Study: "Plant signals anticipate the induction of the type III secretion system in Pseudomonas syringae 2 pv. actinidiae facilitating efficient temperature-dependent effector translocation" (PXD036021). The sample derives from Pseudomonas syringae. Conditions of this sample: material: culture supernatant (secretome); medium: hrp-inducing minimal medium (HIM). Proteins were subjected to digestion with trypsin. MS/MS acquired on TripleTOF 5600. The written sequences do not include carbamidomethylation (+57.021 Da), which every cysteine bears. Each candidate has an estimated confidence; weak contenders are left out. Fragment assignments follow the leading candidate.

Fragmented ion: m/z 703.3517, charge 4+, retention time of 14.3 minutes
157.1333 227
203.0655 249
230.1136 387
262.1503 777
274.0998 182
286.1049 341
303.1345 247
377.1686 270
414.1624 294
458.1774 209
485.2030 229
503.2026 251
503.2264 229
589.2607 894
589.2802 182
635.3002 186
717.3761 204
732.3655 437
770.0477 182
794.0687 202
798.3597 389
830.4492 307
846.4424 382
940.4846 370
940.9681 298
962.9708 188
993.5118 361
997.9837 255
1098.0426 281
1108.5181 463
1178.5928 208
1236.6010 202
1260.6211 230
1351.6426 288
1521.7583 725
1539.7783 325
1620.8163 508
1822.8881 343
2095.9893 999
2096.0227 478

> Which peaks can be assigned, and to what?
b2 203.0655
int(TQ) 230.1136
y2 262.1503
b3-H2O 286.1049
b4-H2O 414.1624
b5-H2O 485.2030
b5 503.2026
y5 589.2607
y20 3+ 732.3655
y21 3+ 770.0477
y7 830.4492
y15 2+ 846.4424
y8 993.5118
y18 2+ 997.9837
y20 2+ 1098.0426
y9 1108.5181
y10 1236.6010
y11 1351.6426
y13 1521.7583
y14 1620.8163
y16 1822.8881
y19 2095.9893

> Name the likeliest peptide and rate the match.
SDTQAIVTDGMAVGIDKDYLKPDDSR
Estimated probability: 90%

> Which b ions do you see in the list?
b2 and b5.

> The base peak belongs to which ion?
Ion y19 is the peak at m/z 2095.9893: the last 19 residues (TDGMAVGIDKDYLKPDDSR), charge 1+.